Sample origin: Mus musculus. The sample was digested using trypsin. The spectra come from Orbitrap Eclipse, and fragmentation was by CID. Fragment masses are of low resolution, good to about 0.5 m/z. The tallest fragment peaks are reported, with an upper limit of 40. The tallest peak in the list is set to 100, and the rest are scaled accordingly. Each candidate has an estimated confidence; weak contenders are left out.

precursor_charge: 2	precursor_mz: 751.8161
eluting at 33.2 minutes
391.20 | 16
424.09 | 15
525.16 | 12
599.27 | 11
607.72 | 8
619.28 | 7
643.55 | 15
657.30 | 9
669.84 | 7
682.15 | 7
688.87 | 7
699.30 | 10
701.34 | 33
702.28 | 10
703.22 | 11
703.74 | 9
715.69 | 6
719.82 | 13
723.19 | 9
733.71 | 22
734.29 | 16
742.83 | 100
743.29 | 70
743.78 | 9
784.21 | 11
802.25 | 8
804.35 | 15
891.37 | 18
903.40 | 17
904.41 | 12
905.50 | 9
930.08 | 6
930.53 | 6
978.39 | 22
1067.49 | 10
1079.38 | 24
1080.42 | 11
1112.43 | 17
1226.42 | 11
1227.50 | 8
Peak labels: parent-H2O^2+ (742.83) | y6 (701.34) | y10 (1079.38) | y9 (978.39) | y8 (891.37) | b10 (1112.43) | y3 (391.20) | b3 (424.09) | y7 (804.35) | b4 (525.16) | b7-H2O (784.21) | y11 (1226.42) | y10 iso1 (1080.42) | y6 iso1 (702.28) | b6 (699.30) | y11 iso1 (1227.50) | b7 (802.25) | b6-NH3 (682.15)
Assignment: M[Oxidation]EFTSSCPNVSER (0.99)
Modified residues: oxidation on M1
Elemental formula: C60H95N17O24S2
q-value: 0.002
Species: Mus musculus
Precursor neutral mass: 1501.618 Da
Stretches of unproven order: M1-E2, P8-V10, S11-R13